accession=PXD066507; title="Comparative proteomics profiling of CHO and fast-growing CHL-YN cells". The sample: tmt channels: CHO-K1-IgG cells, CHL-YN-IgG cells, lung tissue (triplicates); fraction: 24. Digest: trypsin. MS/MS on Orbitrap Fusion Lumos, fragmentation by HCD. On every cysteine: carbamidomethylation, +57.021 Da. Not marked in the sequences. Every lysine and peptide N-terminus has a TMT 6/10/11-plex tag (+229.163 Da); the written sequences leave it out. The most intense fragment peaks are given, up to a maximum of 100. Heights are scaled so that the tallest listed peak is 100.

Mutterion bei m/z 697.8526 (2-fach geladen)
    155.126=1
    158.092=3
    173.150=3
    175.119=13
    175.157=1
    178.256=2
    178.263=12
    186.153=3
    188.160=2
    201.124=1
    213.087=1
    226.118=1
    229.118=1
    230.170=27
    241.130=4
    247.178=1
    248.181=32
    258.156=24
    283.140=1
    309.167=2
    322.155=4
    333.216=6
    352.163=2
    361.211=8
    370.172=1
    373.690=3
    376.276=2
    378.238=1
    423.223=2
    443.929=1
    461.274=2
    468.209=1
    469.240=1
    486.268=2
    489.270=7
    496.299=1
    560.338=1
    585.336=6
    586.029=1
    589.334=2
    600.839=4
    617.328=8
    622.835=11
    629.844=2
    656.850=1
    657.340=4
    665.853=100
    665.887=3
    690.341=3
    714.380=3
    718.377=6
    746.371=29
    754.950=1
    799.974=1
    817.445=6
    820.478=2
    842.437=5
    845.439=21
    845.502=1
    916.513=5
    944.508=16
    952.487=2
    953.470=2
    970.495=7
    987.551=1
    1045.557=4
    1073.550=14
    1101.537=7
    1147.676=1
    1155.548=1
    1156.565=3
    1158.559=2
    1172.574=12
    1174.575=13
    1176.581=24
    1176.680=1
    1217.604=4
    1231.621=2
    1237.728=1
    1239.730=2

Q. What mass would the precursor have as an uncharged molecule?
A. That works out to 1393.691 Da: (m/z − 1.00728) × 2.

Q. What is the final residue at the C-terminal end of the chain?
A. Arginine (R).

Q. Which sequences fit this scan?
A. MQQEVVEM(ox)R
Est. probability: 99%

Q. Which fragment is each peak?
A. y1-NH3 = 158.092, y1 = 175.119, whole tag = 230.170, y2-CH4SO = 258.156, y2 = 322.155, a1 = 333.216, b1 = 361.211, a2 = 461.274, y4-CH4SO = 486.268, b2 = 489.270, y5-CH4SO = 585.336, a3 = 589.334, b3 = 617.328, p-CH4SO^2+ = 665.853, y6-CH4SO = 714.380, a4 = 718.377, b4 = 746.371, a5 = 817.445, y7-CH4SO = 842.437, b5 = 845.439, a6 = 916.513, b6 = 944.508, y8-CH4SO = 970.495, a7 = 1045.557, b7 = 1073.550

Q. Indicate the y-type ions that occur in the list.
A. y1 and y2.